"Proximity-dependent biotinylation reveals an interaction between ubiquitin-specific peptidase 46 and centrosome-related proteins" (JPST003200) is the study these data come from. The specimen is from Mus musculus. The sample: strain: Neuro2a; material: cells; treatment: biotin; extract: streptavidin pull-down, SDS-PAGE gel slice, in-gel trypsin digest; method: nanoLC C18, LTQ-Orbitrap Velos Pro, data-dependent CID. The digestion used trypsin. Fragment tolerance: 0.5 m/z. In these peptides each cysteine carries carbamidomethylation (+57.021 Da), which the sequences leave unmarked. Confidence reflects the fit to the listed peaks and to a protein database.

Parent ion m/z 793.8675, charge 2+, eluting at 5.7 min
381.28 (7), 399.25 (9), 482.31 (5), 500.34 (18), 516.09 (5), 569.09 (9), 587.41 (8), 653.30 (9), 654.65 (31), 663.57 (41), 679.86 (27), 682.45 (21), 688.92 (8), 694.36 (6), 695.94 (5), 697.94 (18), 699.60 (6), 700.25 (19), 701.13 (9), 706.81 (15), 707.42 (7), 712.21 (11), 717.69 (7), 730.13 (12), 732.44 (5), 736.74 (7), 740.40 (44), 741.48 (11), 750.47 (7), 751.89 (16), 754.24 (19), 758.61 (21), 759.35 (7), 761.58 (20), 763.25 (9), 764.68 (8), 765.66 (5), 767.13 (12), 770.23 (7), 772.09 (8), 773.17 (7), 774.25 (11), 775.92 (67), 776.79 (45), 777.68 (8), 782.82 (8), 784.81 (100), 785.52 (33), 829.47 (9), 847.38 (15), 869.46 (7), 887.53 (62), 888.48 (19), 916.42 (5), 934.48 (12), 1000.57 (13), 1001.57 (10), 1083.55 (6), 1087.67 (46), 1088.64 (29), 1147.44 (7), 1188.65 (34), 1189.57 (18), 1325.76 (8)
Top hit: SSSHTSLFSGSSSSTK
Probability correct: 99%
Calculated mass: 1585.7220 Da; Precursor error: -1.0 ppm; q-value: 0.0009; Protein match: Protein WWC2 (Wwc2, Q6NXJ0); Location: 143-158; Protein's organism: Mus musculus; Observed mass: 1585.720 Da; Stretches of unproven order: G10-K16
Peak identities: 784.81 = prec-H2O++ | 887.53 = y9 | 1087.67 = y11 | 740.40 = y8 | 663.57 = y13++ | 1188.65 = y12 | 1088.64 = y11 M+1 | 682.45 = b7-H2O | 888.48 = y9 M+1 | 700.25 = b7 | 500.34 = b5 | 1189.57 = y12 M+1 | 706.81 = y14++ | 847.38 = b8 | 1000.57 = y10 | 934.48 = b9 | 741.48 = y8 M+1 | 1001.57 = y10 M+1 | 653.30 = y7 | 399.25 = b4 | 701.13 = b7 M+1 | 829.47 = b8-H2O | 587.41 = b6 | 1325.76 = y13 | 381.28 = b4-H2O | 1147.44 = b12-H2O | 750.47 = y15++ | 869.46 = y9-H2O | 916.42 = b9-H2O | 482.31 = b5-H2O